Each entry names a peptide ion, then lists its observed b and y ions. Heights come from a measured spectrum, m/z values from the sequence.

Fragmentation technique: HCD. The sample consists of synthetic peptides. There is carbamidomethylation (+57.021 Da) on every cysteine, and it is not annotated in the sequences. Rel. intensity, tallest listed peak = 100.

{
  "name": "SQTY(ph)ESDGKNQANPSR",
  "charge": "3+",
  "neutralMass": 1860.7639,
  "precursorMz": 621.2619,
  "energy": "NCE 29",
  "peaks": [[823.844, 100, "y14^2"], [216.098, 44, "b2"], [773.320, 34, "y13^2"], [359.204, 33, "y3"], [544.284, 27, "y5"], [786.385, 26, "y7"], [651.805, 24, "y12^2"], [473.247, 23, "y4"], [587.284, 23, "y11^2"], [486.254, 20, "y9^2"], [672.342, 16, "y6"], [543.768, 7, "y10^2"], [971.502, 7, "y9"], [317.146, 6, "b3"], [175.119, 5, "y1"], [457.744, 3, "y8^2"], [1173.561, 3, "y11"], [560.175, 2, "b4"], [914.480, 2, "y8"], [1086.529, 2, "y10"], [262.151, 1, "y2"], [393.696, 1, "y7^2"], [595.722, 1, "b10^2"], [659.751, 1, "b11^2"], [689.218, 1, "b5"], [891.277, 1, "b7"]]
}

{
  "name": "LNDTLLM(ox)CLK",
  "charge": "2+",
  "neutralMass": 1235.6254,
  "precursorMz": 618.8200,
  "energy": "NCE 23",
  "peaks": [[680.347, 100, "y5"], [1009.506, 91, "y8"], [228.134, 67, "b2"], [567.263, 57, "y4"], [793.431, 54, "y6"], [894.479, 44, "y7"], [343.161, 35, "b3"], [444.209, 29, "b4"], [557.293, 23, "b5"], [562.278, 23, "y9^2"], [147.113, 22, "y1"], [420.228, 22, "y3"], [1123.549, 21, "y9"], [670.377, 8, "b6"], [505.256, 5, "y8^2"], [1090.527, 5, "b9"], [260.197, 4, "y2"], [817.412, 4, "b7"], [447.743, 2, "y7^2"], [977.443, 2, "b8"], [397.219, 1, "y6^2"]]
}

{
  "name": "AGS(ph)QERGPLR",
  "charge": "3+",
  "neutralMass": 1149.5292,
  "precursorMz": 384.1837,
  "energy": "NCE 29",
  "peaks": [[175.119, 100, "y1"], [428.243, 57, "y7^2"], [364.214, 55, "y6^2"], [442.277, 53, "y4"], [299.693, 45, "y5^2"], [129.066, 39, "b2"], [540.253, 18, "y9^2"], [385.256, 14, "y3"], [288.203, 10, "y2"], [511.743, 10, "y8^2"], [193.132, 5, "y3^2"]]
}

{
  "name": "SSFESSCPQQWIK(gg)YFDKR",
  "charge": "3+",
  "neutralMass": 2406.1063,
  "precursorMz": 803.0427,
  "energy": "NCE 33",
  "peaks": [[811.926, 100, "y11^2"], [303.214, 87, "y2"], [970.510, 53, "y6"], [978.973, 41, "y14^2"], [1269.674, 40, "y8"], [728.373, 34, "y5"], [1083.595, 33, "y7"], [175.119, 20, "y1"], [891.941, 20, "y12^2"], [1397.732, 19, "y9"], [1622.844, 19, "y11"], [1043.494, 18, "y15^2"], [935.457, 14, "y13^2"], [175.071, 13, "b2"], [565.309, 13, "y4"], [418.241, 10, "y3"], [322.140, 8, "b3"], [451.182, 8, "b4"], [485.759, 7, "y6^2"], [635.341, 6, "y8^2"], [699.370, 6, "y9^2"], [763.399, 6, "y10^2"], [1117.005, 6, "b17^2"], [542.301, 5, "y7^2"], [1525.791, 3, "y10"]]
}

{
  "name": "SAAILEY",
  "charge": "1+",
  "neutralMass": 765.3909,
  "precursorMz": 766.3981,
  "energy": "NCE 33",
  "peaks": [[230.114, 100, "b3"], [343.198, 70, "b4"], [159.076, 13, "b2"], [456.282, 11, "b5"], [311.124, 5, "y2"], [424.208, 5, "y3"], [182.081, 4, "y1"], [585.324, 4, "b6"], [537.292, 1, "y4"]]
}

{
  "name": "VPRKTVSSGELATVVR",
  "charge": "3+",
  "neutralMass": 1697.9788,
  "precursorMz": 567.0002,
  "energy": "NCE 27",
  "peaks": [[545.341, 100, "y5"], [474.303, 59, "y4"], [521.288, 59, "b10^2"], [577.830, 56, "b11^2"], [658.425, 48, "y6"], [613.349, 22, "b12^2"], [844.489, 22, "y8"], [931.521, 15, "y9"], [373.256, 11, "y3"], [428.256, 11, "b8^2"], [456.767, 11, "b9^2"], [787.467, 11, "y7"], [800.462, 11, "y15^2"], [1018.553, 11, "y10"], [1041.569, 11, "b10"], [175.119, 7, "y1"], [274.187, 7, "y2"], [341.224, 7, "b6^2"], [384.740, 7, "b7^2"], [582.372, 7, "b5"], [663.872, 7, "b13^2"], [681.441, 7, "b6"], [291.690, 4, "b5^2"], [768.473, 4, "b7"], [912.526, 4, "b9"]]
}

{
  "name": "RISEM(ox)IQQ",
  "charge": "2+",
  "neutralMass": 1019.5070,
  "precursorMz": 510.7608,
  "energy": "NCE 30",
  "peaks": [[633.302, 100, "b5"], [746.387, 73, "b6"], [147.076, 64, "y1"], [874.445, 60, "b7"], [317.155, 46, "b5^2"], [486.267, 20, "b4"], [275.135, 14, "y2"], [373.697, 7, "b6^2"], [270.192, 6, "b2"], [357.224, 4, "b3"], [437.726, 4, "b7^2"], [388.219, 2, "y3"]]
}

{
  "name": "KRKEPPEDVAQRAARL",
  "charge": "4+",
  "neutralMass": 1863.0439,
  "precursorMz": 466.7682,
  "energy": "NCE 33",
  "peaks": [[613.336, 100, "y11^2"], [441.577, 57, "y12^3"], [500.288, 44, "y9^2"], [564.810, 44, "y10^2"], [320.200, 40, "b5^2"], [442.775, 34, "y8^2"], [542.341, 25, "b4"], [661.862, 25, "y12^2"], [271.674, 16, "b4^2"], [409.226, 15, "y11^3"], [368.727, 14, "b6^2"], [433.248, 13, "b7^2"], [490.762, 11, "b8^2"], [413.298, 9, "b3"], [393.241, 8, "y7^2"], [285.203, 5, "b2"], [540.296, 5, "b9^2"], [639.394, 5, "b5"], [132.102, 3, "y1"], [575.814, 3, "b10^2"], [578.324, 2, "b15^3"], [579.324, 2, "y15^3"], [207.153, 1, "b3^2"], [357.722, 1, "y6^2"], [359.240, 1, "y3"], [478.932, 1, "b12^3"]]
}

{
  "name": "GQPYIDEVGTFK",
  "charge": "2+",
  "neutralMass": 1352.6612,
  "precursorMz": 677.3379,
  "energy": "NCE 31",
  "peaks": [[584.798, 100, "y10^2"], [1168.589, 67, "y10"], [908.472, 66, "y8"], [186.087, 52, "b2"], [795.388, 43, "y7"], [1071.536, 31, "y9"], [452.250, 19, "y4"], [551.319, 16, "y5"], [680.361, 15, "y6"], [294.181, 8, "y2"], [147.113, 5, "y1"], [395.229, 5, "y3"], [283.140, 3, "b3"], [446.203, 2, "b4"], [536.271, 1, "y9^2"], [559.287, 1, "b5"]]
}

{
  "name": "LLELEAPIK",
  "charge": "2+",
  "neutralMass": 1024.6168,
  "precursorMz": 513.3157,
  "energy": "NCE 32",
  "peaks": [[799.456, 100, "y7"], [357.250, 48, "y3"], [670.413, 35, "y6"], [227.175, 32, "b2"], [428.287, 27, "y4"], [912.540, 25, "y8"], [557.329, 18, "y5"], [356.218, 8, "b3"], [147.113, 7, "y1"], [260.197, 3, "y2"], [456.774, 2, "y8^2"]]
}

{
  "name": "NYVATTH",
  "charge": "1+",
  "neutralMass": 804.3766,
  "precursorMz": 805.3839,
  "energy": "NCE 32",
  "peaks": [[377.182, 100, "b3"], [156.077, 92, "y1"], [278.114, 88, "b2"], [429.209, 78, "y4"], [257.124, 73, "y2"], [358.172, 64, "y3"], [528.278, 28, "y5"], [448.219, 26, "b4"], [549.267, 9, "b5"], [650.314, 8, "b6"]]
}